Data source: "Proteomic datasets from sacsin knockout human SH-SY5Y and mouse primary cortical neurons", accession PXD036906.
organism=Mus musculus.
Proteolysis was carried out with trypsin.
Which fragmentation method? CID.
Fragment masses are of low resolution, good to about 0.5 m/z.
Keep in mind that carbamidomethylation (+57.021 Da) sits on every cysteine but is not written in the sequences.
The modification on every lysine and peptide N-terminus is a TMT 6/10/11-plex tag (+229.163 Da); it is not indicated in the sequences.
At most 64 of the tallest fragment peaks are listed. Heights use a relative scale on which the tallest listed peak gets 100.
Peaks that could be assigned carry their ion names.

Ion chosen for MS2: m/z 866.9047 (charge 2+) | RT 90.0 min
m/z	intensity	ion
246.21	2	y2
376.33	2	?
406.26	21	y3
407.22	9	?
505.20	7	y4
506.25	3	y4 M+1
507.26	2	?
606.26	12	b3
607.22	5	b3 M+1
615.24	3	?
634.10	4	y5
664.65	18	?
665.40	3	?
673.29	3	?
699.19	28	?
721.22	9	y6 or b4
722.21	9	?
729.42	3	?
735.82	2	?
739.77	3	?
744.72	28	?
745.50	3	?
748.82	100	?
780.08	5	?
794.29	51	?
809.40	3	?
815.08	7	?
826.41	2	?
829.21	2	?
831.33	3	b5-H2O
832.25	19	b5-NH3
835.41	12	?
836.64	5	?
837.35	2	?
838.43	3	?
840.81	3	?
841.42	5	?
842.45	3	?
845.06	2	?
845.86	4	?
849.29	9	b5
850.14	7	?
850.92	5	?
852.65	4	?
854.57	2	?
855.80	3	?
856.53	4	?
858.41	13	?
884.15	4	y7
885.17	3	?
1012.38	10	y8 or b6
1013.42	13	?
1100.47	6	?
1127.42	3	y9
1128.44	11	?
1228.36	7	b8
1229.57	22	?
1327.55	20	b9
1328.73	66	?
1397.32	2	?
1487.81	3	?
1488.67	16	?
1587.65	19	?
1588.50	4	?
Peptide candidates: {"NYVDQYSEVCVQ": "99%"}
Modifications: only the fixed ones
Error: -1.6 ppm
Explained intensity: 21%
Bond coverage: 6 of 11
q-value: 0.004
Protein's organism: Mus musculus
Termini: one end was not made by the enzyme
Residues the ladder does not order: N1-V3, D4-Q5, Y6-S7, V11-Q12